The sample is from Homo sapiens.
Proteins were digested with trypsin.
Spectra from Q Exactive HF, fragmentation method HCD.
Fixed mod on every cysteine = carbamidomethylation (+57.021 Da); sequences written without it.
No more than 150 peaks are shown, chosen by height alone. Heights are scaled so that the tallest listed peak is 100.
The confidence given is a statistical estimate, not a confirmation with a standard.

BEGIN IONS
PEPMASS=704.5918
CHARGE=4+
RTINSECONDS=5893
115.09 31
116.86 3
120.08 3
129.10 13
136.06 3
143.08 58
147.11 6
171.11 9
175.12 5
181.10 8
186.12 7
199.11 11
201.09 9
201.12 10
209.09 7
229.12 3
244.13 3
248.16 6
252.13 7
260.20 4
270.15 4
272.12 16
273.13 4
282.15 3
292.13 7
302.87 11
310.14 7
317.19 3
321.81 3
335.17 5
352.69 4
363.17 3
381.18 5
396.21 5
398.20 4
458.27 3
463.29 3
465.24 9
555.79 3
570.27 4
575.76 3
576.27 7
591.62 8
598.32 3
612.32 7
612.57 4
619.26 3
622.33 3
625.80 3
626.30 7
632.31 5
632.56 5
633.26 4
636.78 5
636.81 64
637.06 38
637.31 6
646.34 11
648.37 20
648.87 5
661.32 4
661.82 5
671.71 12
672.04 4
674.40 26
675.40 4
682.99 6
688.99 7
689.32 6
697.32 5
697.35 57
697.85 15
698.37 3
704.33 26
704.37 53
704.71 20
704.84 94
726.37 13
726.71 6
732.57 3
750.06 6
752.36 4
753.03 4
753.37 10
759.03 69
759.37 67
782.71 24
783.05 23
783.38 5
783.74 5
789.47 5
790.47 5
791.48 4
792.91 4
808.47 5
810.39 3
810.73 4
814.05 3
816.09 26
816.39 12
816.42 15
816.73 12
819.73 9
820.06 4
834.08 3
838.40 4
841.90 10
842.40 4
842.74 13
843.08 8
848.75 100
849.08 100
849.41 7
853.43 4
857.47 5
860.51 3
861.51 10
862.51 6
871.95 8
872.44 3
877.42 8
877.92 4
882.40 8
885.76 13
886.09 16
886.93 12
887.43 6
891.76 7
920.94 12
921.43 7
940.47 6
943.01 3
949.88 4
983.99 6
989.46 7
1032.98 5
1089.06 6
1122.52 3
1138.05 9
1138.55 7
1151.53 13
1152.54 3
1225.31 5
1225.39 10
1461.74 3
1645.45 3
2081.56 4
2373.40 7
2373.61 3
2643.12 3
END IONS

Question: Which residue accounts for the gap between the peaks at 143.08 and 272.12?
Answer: gap=129.04; residue=glutamate (E); residue mass=129.04

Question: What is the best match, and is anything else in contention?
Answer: AAEPTAPLSHSASSDPADRLS(+79.97)PFLAAR (confidence 99%)

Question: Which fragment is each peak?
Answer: 115.09 [a(2)]; 120.08 [imm. F]; 143.08 [b(2)]; 171.11 [internal-PT-CO]; 175.12 [y(1)]; 181.10 [internal-PT-H2O]; 199.11 [internal-PT]; 201.09 [internal-AE]; 201.12 [internal-LS]; 244.13 [a(3)]; 252.13 [internal-PTA-H2O]; 270.15 [internal-PTA]; 272.12 [b(3)]; 273.13 [b(3)+i]; 317.19 [y(3)]; 465.24 [y(12)(3+)]; 555.79 [y(9)(2+)]; 636.81 [y(24)(4+)]; 637.06 [y(24)(4+)+i]; 637.31 [y(24)(4+)+2i]; 648.37 [y(12)-H3PO4(2+)]; 648.87 [y(12)-H3PO4(2+)+i]; 674.40 [y(6)]; 675.40 [y(6)+i]; 688.99 [y(19)(3+)]; 689.32 [y(19)(3+)+i]; 697.35 [y(12)(2+)]; 697.85 [y(12)(2+)+i]; 759.03 [y(21)(3+)]; 759.37 [y(21)(3+)+i]; 782.71 [y(22)(3+)]; 783.05 [y(22)(3+)+i]; 783.38 [y(22)(3+)+2i]; 792.91 [y(15)-H3PO4(2+)]; 816.39 [y(23)(3+)]; 816.73 [y(23)(3+)+i]; 841.90 [y(15)(2+)]; 842.40 [y(15)(2+)+i]; 848.75 [y(24)(3+)]; 849.08 [y(24)(3+)+i]; 849.41 [y(24)(3+)+2i]; 871.95 [y(17)-H3PO4(2+)]; 872.44 [y(17)-H3PO4(2+)+i]; 877.42 [y(16)(2+)]; 877.92 [y(16)(2+)+i]; 891.76 [y(25)(3+)]; 920.94 [y(17)(2+)]; 921.43 [y(17)(2+)+i]; 940.47 [y(18)-H3PO4(2+)]; 983.99 [y(19)-H3PO4(2+)]; 989.46 [y(18)(2+)]; 1032.98 [y(19)(2+)]; 1089.06 [y(21)-H3PO4(2+)]; 1138.05 [y(21)(2+)]; 1138.55 [y(21)(2+)+i]